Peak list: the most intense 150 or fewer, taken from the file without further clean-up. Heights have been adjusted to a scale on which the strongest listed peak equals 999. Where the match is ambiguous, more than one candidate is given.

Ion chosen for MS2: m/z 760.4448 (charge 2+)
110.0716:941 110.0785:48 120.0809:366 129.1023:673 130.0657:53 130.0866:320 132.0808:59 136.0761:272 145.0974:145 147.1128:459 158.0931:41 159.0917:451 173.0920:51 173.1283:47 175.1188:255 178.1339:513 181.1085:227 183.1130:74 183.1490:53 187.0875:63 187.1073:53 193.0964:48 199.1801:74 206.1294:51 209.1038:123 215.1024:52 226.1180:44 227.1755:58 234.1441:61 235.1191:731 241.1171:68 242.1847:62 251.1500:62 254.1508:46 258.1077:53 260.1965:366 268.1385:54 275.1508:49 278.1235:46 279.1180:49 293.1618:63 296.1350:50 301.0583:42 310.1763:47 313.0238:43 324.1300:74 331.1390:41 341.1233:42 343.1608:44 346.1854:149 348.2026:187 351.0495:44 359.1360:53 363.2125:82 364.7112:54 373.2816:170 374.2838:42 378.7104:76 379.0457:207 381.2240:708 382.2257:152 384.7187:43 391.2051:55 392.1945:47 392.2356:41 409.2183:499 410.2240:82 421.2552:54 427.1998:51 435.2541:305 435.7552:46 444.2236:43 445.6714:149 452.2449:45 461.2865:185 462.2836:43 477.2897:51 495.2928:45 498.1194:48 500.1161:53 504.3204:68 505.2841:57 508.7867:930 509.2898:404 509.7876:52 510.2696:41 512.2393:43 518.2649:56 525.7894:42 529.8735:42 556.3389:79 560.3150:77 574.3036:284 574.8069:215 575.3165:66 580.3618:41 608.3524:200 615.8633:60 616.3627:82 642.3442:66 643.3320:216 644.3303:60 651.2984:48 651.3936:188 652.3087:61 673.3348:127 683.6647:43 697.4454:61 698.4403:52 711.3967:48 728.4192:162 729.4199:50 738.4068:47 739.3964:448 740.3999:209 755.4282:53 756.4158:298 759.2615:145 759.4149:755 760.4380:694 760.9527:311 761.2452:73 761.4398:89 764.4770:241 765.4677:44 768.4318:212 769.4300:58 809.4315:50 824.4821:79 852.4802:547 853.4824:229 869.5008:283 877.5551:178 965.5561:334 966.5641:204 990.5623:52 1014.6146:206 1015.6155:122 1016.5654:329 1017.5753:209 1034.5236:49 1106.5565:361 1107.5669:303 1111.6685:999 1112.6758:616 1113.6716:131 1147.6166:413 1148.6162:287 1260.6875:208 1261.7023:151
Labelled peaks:
ion	m/z
y1+	147.1128
y2+	260.1965
y3+	373.2816
y4+	504.3204
y5+	651.3936
y6+	764.4770
y7+	877.5551
y8+	1014.6146
y9+	1111.6685
y9++	556.3389
b4+	409.2183
b6+	643.3320
b7+	756.4158
b7++	378.7104
b8+	869.5008
b8++	435.2541
b9+	1016.5654
b9++	508.7867
b10+	1147.6166
b10++	574.3036
b11+	1260.6875
y1-H2O+	129.1023
y1-NH3+	130.0866
y2-H2O+	242.1847
y10-NH3++	616.3627
b2-H2O+	183.1130
b3-H2O+	254.1508
b4-H2O+	391.2051
b7-H2O+	738.4068
a2+	173.1283
a4+	381.2240
a7+	728.4192
int(AH-CO)	181.1085
int(IL-CO)	199.1801
int(AH)	209.1038
int(IL)	227.1755
int(HP)	235.1191
int(HI)	251.1500
int(SAH-H2O)	278.1235
int(FM)	279.1180
int(SAH)	296.1350
int(PHI)	348.2026
int(PHIL)	461.2865
int(ILFM)	505.2841
int(PHILF)	608.3524
int(PHILFM)	739.3964
imm. H	110.0716
imm. F	120.0809
y3+ M+1	374.2838
a4+ M+1	382.2257
b4+ M+1	410.2240
b8++ M+1	435.7552
b9++ M+1	509.2898
b9++ M+2	509.7876
b10++ M+1	574.8069
b6+ M+1	644.3303
a7+ M+1	729.4199
int(PHILFM) M+1	740.3999
y8+ M+1	1015.6155
b9+ M+1	1017.5753
y9+ M+1	1112.6758
y9+ M+2	1113.6716
b10+ M+1	1148.6162
Best hit: ISAHPHILFMLLK
Match probability: 99%
Formula: C73H118N18O15S
Monoisotopic mass: 1518.8745 Da
Matched intensity: 61%
Bond coverage: 9 of 12
Protein: Calcium-binding protein 39-like (CAB39L, Q9H9S4)
Protein positions: 119-131

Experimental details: The sample was obtained from Homo sapiens. Fragmentation: HCD.